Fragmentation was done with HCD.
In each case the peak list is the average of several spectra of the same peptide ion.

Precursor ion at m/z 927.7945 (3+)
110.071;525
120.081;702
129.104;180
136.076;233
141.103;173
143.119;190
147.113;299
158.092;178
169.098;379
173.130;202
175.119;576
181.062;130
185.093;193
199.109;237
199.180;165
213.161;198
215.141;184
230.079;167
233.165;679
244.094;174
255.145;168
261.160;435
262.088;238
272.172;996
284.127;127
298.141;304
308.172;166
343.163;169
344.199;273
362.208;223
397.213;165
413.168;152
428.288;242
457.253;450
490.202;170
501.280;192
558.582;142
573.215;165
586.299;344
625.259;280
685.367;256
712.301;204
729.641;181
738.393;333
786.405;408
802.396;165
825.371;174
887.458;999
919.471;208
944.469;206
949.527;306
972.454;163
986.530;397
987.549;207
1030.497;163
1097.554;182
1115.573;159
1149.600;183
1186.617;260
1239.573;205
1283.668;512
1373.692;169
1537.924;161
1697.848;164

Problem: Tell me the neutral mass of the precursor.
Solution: (m/z − 1.00728) × 3 = 2780.362 Da.

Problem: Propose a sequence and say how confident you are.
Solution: {"LFTVSDDGHLVAQDPAEVTTVEGAGPR": 0.99}

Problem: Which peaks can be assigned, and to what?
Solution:
ion	m/z
y9	887.458
y2	272.172
imm. F	120.081
a2	233.165
y1	175.119
imm. H	110.071
y13	1283.668
y5	457.253
b2	261.160
y8	786.405
y10	986.530
PA internal	169.098
y6	586.299
PAE internal	298.141
b3-H2O	344.199
y12	1186.617
y7	685.367
b3	362.208
y10 iso1	987.549
LV internal	213.161
y11-H2O	1097.554
y1-NH3	158.092
QD internal	244.094
PA-CO internal	141.103
y2-NH3	255.145
GHL internal	308.172
PAEV internal	397.213
b9	972.454
y11	1115.573
DPAE internal	413.168
DPA internal	284.127